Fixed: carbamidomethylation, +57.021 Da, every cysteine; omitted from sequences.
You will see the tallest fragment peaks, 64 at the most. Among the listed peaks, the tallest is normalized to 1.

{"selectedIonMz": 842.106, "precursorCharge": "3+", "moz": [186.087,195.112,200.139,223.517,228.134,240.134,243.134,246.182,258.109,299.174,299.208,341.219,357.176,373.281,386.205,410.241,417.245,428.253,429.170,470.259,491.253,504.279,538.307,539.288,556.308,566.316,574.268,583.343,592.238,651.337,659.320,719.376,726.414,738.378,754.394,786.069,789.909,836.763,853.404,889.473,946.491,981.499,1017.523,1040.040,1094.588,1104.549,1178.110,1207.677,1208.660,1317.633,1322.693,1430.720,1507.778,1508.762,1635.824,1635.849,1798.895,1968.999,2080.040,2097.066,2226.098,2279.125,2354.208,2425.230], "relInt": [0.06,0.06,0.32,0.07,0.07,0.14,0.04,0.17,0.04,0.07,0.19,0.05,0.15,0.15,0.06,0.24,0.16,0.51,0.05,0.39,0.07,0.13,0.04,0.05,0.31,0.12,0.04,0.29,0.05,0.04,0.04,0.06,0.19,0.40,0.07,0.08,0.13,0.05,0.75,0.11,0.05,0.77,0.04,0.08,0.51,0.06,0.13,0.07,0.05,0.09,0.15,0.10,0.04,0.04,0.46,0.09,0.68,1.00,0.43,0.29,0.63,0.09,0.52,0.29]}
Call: VAKEQGLYGAGQDLLKDSFSGNVK 99%
Calculated mass: 2523.2969 Da
Intensity explained: 87%
Backbone bonds with an ion: 19 of 23
Protein's organism: Nitrososphaera viennensis
Measured neutral mass: 2523.296 Da
Matched peaks: internal QG at 186.087, internal AK at 200.139, y2 at 246.182, internal EQ at 258.109, internal QGL at 299.174, b3 at 299.208, internal QDL at 357.176, internal KEQ at 386.205, b4-H2O at 410.241, y4 at 417.245, b4 at 428.253, internal QDLL at 470.259, y9^2+ at 491.253, y5 at 504.279, b5-H2O at 538.307, b5-NH3 at 539.288, b5 at 556.308, y6 at 651.337, b13^2+ at 659.320, b7 at 726.414, y7 at 738.378, y14^2+ at 754.394, y15^2+ at 789.909, y8 at 853.404, b8 at 889.473, b9 at 946.491, y9 at 981.499, b10 at 1017.523, y20-H2O^2+ at 1040.040, y10 at 1094.588, y21-H2O^2+ at 1104.549, y11 at 1207.677, b13 at 1317.633, y12 at 1322.693, b14 at 1430.720, y14 at 1507.778, y16 at 1635.824, y17 at 1798.895, y19 at 1968.999, y20-NH3 at 2080.040, y20 at 2097.066, y21 at 2226.098, b22 at 2279.125, y22 at 2354.208, y23 at 2425.230

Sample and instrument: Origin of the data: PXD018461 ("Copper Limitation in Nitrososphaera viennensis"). Organism of origin: Nitrososphaera viennensis EN76. Recorded for this sample: strain: EN76; material: cells; treatment: copper limitation (TETA chelator); time: 13 days; extract: TRIzol protein extract. Enzyme used for proteolysis: trypsin. Data acquired on Q Exactive Plus. Fragment m/z values are singly charged equivalents where a charge could be assigned, and as recorded otherwise.